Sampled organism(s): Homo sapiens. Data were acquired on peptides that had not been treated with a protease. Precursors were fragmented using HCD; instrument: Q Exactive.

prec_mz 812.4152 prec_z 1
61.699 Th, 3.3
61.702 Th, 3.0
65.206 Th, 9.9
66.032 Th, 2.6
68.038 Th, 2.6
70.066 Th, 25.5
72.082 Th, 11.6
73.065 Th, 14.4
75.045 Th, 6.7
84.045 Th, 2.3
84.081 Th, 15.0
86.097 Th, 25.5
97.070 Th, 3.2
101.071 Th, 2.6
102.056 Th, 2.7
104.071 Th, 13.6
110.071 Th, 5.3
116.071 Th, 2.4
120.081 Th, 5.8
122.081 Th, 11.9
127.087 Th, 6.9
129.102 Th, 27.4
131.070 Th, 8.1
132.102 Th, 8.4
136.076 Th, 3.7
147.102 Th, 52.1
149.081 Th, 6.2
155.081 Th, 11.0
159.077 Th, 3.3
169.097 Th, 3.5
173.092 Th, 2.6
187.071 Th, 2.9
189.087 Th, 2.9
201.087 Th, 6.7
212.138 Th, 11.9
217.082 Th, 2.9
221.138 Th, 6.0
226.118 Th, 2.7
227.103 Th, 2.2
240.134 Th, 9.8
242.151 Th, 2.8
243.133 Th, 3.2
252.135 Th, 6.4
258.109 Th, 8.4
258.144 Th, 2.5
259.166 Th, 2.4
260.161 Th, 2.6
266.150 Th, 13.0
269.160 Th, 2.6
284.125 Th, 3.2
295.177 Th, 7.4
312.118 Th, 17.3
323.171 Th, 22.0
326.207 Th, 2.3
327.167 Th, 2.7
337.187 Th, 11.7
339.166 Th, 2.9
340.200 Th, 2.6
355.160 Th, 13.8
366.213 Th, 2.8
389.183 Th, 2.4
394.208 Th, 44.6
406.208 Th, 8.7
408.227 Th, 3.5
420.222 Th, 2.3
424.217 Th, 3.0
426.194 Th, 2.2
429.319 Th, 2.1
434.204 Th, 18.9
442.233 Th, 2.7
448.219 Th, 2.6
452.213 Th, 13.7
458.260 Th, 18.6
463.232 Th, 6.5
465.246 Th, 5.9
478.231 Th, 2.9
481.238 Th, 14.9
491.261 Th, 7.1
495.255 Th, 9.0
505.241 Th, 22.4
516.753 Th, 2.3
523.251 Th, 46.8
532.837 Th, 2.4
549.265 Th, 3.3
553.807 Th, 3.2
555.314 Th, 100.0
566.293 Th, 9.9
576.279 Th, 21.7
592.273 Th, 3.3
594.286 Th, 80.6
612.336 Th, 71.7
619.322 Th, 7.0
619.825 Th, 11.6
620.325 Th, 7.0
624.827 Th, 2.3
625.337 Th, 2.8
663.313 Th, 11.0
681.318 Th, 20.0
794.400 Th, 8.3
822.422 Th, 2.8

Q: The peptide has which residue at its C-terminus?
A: The residue is leucine or isoleucine (L/I).

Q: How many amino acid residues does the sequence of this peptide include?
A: 9 amino acid residues.

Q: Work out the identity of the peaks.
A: y1 (132.102), y5 (458.260), y6 (555.314), y7 (612.336), b2 (201.087), b3 (258.109), b4 (355.160), b5 (452.213), b6 (523.251), b7 (594.286), b8 (681.318), b5-H2O (434.204), b6-H2O (505.241), b7-H2O (576.279), b8-H2O (663.313), a2 (173.092), a4 (327.167), a5 (424.217), a6 (495.255), a7 (566.293), p-H2O (794.400), internal GP-CO (127.087), internal GP (155.081), internal AS (159.077), internal PA (169.097), internal EG (187.071), internal PAA (240.134), internal GPP (252.135), internal PPA (266.150), internal EGP (284.125), internal GPPA (323.171), internal PPAA (337.187), imm. P (70.066), imm. E-H2O (84.045), imm. L/I (86.097), imm. E (102.056)

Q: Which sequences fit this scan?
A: AEGPPAASL
P(correct): 0.99

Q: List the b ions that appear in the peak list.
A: b2, b3, b4, b5, b6, b7 and b8.

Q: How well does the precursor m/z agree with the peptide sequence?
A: The calculated m/z is 812.4149, so the error is +0.4 ppm.